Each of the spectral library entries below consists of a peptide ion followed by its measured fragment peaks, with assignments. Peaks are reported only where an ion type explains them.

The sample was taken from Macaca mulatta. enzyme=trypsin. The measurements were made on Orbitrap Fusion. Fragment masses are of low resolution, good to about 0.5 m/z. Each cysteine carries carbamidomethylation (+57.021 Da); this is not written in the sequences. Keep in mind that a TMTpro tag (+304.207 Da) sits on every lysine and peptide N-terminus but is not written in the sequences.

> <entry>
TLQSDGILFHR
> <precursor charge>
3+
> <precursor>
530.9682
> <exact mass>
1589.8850
#mz	I	assignment
1019.53	0.134	b7
944.46	0.209	y8
907.53	0.245	b6 iso1
906.54	0.543	b6
857.42	0.139	y7
849.46	0.247	b5
743.40	0.097	y6 iso1
742.44	0.281	y6
734.42	0.097	b4
708.88	0.218	b10^2+
685.38	0.095	y5
648.37	0.085	b3 iso1
647.35	0.452	b3
573.30	0.311	y4 iso1
572.33	1.000	y4
524.94	0.474	precursor-H2O^3+
519.32	0.665	b2
510.28	0.200	b7^2+
472.71	0.121	y8^2+
460.25	0.128	y3 iso1
459.21	0.599	y3
453.75	0.151	b6^2+
444.74	0.089	b6-H2O^2+
406.24	0.114	b1
371.74	0.217	y6^2+
312.13	0.111	y2
Chance of being right: 99%